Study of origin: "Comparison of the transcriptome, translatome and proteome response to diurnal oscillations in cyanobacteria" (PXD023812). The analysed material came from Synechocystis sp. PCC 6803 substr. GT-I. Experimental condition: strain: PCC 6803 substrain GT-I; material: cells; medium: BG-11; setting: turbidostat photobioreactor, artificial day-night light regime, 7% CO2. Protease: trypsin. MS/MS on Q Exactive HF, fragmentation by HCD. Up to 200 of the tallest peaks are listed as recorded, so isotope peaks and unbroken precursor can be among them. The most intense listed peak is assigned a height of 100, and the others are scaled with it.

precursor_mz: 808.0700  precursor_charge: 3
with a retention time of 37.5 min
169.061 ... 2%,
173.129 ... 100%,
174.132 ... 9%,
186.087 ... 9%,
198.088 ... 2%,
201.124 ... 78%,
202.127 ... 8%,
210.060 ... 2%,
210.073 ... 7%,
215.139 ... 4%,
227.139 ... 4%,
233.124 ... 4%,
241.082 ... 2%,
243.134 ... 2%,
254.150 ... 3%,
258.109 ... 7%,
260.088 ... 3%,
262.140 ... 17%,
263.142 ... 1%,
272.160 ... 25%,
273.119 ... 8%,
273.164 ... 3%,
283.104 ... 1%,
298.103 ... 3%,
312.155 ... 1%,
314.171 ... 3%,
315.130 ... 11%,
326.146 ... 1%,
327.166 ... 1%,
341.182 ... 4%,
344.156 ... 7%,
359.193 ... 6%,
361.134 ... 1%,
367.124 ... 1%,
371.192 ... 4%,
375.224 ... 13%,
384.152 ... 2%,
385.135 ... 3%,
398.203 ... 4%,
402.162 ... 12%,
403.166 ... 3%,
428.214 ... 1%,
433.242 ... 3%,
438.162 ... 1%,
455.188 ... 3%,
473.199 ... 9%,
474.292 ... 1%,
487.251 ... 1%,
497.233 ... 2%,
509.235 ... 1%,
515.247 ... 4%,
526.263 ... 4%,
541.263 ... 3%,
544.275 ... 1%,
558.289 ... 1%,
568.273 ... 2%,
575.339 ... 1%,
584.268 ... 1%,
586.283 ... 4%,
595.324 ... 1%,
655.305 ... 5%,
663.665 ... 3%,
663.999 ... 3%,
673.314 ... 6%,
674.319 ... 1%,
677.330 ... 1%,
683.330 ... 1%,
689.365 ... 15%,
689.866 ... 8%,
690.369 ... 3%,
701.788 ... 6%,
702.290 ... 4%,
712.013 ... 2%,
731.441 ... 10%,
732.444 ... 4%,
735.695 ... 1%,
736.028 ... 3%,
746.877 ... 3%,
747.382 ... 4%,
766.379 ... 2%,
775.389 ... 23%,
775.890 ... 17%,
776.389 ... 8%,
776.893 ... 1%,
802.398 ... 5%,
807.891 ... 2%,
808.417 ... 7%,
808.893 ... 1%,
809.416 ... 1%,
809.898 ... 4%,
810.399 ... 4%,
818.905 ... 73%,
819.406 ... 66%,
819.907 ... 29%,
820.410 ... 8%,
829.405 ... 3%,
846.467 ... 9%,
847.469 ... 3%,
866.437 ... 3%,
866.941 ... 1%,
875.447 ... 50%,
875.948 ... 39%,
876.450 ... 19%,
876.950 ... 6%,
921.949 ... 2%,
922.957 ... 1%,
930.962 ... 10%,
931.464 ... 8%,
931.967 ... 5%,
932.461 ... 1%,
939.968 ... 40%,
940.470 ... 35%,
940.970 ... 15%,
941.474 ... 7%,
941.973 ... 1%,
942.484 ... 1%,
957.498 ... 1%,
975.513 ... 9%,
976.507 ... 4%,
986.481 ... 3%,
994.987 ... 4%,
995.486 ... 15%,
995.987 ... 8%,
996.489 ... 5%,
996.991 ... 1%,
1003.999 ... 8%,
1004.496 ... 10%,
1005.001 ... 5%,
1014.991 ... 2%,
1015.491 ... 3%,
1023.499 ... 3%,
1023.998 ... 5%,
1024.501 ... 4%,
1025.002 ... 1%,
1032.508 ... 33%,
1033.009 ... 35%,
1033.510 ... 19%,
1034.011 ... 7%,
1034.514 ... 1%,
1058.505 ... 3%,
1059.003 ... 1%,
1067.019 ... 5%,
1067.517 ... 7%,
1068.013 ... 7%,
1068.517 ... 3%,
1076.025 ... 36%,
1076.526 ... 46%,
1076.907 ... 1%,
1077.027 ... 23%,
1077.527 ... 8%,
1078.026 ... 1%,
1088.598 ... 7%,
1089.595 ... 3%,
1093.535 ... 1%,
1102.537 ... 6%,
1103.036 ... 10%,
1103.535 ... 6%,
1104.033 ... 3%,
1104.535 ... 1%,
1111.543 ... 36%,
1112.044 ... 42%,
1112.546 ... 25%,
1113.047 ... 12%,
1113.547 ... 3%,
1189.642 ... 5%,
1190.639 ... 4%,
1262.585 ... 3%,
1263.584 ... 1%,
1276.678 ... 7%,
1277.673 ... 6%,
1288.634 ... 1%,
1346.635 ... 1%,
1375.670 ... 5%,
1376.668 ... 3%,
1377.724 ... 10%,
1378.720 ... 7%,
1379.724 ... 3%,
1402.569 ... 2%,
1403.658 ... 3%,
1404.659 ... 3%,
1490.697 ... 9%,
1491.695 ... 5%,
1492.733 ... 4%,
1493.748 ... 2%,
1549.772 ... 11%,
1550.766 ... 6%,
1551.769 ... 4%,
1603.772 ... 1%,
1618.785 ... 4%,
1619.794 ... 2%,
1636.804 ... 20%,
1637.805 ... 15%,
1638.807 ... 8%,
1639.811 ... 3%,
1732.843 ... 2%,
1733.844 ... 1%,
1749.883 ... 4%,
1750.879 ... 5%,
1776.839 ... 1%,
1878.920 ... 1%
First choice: SLASGQEISGDTSTLEDRTVLDK
Posterior probability: 99%
Mods: none
Monoisotopic mass: 2421.1871 Da
Precursor mass error: +0.4 ppm
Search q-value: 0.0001
Observed mass: 2421.188 Da
Peak annotations:
* 173.13 = a2
* 174.13 = a2 13C
* 186.09 = internal-GQ
* 201.12 = b2
* 202.13 = b2 13C
* 215.14 = internal-TL
* 243.13 = internal-EI
* 254.15 = b3-H2O
* 258.11 = internal-QE
* 260.09 = internal-SGD
* 262.14 = y2
* 263.14 = y2 13C
* 272.16 = b3
* 273.12 = internal-SGQ
* 273.16 = b3 13C
* 315.13 = internal-GQE
* 341.18 = b4-H2O
* 344.16 = internal-ASGQ
* 359.19 = b4
* 361.13 = internal-SGDT
* 371.19 = internal-QEI
* 375.22 = y3
* 398.20 = b5-H2O
* 402.16 = internal-SGQE
* 403.17 = internal-SGQE 13C
* 428.21 = internal-GQEI
* 474.29 = y4
* 526.26 = b6-H2O
* 544.28 = b6
* 575.34 = y5
* 595.32 = y10 2+
* 655.31 = b7-H2O
* 673.31 = b7
* 674.32 = b7 13C
* 689.37 = y12 2+
* 689.87 = y12 2+ 13C
* 690.37 = y12 2+ 13C2
* 731.44 = y6
* 732.44 = y6 13C
* 746.88 = y13 2+
* 747.38 = y13 2+ 13C
* 766.38 = y14-H2O 2+
* 775.39 = y14 2+
* 775.89 = y14 2+ 13C
* 776.39 = y14 2+ 13C2
* 776.89 = y14 2+ 13C3
* 802.40 = precursor-NH3 3+
* 809.90 = y15-H2O 2+
* 810.40 = y15-H2O 2+ 13C
* 818.91 = y15 2+
* 819.41 = y15 2+ 13C
* 819.91 = y15 2+ 13C2
* 820.41 = y15 2+ 13C3
* 846.47 = y7
* 847.47 = y7 13C
* 866.44 = y16-H2O 2+
* 866.94 = y16-H2O 2+ 13C
* 875.45 = y16 2+
* 875.95 = y16 2+ 13C
* 876.45 = y16 2+ 13C2
* 876.95 = y16 2+ 13C3
* 930.96 = y17-H2O 2+
* 931.46 = y17-H2O 2+ 13C
* 931.97 = y17-H2O 2+ 13C2
* 932.46 = y17-H2O 2+ 13C3
* 939.97 = y17 2+
* 940.47 = y17 2+ 13C
* 940.97 = y17 2+ 13C2
* 941.47 = y17 2+ 13C3
* 957.50 = y8-H2O
* 975.51 = y8
* 994.99 = y18-H2O 2+
* 995.49 = y18-NH3 2+
* 995.99 = y18-NH3 2+ 13C
* 996.49 = y18-NH3 2+ 13C2
* 996.99 = y18-NH3 2+ 13C3
* 1004.00 = y18 2+
* 1004.50 = y18 2+ 13C
* 1005.00 = y18 2+ 13C2
* 1023.50 = y19-H2O 2+
* 1024.00 = y19-NH3 2+
* 1024.50 = y19-NH3 2+ 13C
* 1025.00 = y19-NH3 2+ 13C2
* 1032.51 = y19 2+
* 1033.01 = y19 2+ 13C
* 1033.51 = y19 2+ 13C2
* 1034.01 = y19 2+ 13C3
* 1067.02 = y20-H2O 2+
* 1067.52 = y20-NH3 2+
* 1068.01 = y20-NH3 2+ 13C
* 1068.52 = y20-NH3 2+ 13C2
* 1076.03 = y20 2+
* 1076.53 = y20 2+ 13C
* 1077.03 = y20 2+ 13C2
* 1077.53 = y20 2+ 13C3
* 1088.60 = y9
* 1089.60 = y9 13C
* 1102.54 = y21-H2O 2+
* 1103.04 = y21-NH3 2+
* 1103.54 = y21-NH3 2+ 13C
* 1104.03 = y21-NH3 2+ 13C2
* 1104.54 = y21-NH3 2+ 13C3
* 1111.54 = y21 2+
* 1112.04 = y21 2+ 13C
* 1112.55 = y21 2+ 13C2
* 1113.05 = y21 2+ 13C3
* 1189.64 = y10
* 1190.64 = y10 13C
* 1276.68 = y11
* 1277.67 = y11 13C
* 1377.72 = y12
* 1378.72 = y12 13C
* 1379.72 = y12 13C2
* 1549.77 = y14
* 1550.77 = y14 13C
* 1551.77 = y14 13C2
* 1618.79 = y15-H2O
* 1619.79 = y15-H2O 13C
* 1636.80 = y15
* 1637.81 = y15 13C
* 1638.81 = y15 13C2
* 1639.81 = y15 13C3
* 1749.88 = y16
* 1750.88 = y16 13C
* 1878.92 = y17